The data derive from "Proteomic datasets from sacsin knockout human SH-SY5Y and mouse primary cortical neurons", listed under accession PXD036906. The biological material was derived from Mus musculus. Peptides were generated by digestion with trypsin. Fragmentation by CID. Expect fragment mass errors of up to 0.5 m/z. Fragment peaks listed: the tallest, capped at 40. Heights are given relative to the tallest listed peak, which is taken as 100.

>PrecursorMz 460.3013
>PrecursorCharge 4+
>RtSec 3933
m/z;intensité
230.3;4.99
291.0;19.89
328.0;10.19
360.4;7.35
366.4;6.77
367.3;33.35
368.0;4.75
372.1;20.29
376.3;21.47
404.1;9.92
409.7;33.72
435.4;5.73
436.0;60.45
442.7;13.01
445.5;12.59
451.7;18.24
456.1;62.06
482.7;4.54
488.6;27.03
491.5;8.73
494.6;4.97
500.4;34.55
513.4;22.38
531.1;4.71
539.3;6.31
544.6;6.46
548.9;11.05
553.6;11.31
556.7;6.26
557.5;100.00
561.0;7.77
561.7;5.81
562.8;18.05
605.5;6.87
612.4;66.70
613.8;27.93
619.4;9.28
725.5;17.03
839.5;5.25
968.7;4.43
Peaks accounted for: 376.3 is y(1) +K[+229.1629], 367.3 is y(2)^2 +K[+229.1629], 436.0 is y(3)^2 +H, 500.4 is y(4)^2 +E, 557.5 is y(5)^2 +N, 372.1 is y(5)^3, 613.8 is y(6)^2 +I, 409.7 is y(6)^3, 442.7 is y(7)^3 +V, 513.4 is b(3) +[+229.1629]-IIG, 612.4 is b(4) +V, 725.5 is b(5) +I, 839.5 is b(6) +N, 968.7 is b(7) +E, 553.6 is b(8)^2 +H, 488.6 is b(9)^3 +K[+229.1629], 456.1 is precursor-H2O^4
Candidate: [+229.1629]-IIGVINEHK[+229.1629]K[+229.1629]
ID confidence: 99%
Modified residues: a TMT 6/10/11-plex tag on the N-terminus, a TMT 6/10/11-plex tag on K9 and a TMT 6/10/11-plex tag on K10 | Formula: C76[13C]12H151N18[15N]3O20 | Monoisotopic mass: 1837.1758 Da | Precursor error: +0.2 ppm | Matched intensity: 74% | Bonds covered: 7 of 9 | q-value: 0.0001 | From protein: ATP-dependent RNA helicase DHX29 (Dhx29, Q6PGC1) | Species: Mus musculus | Measured neutral mass: 1837.176 Da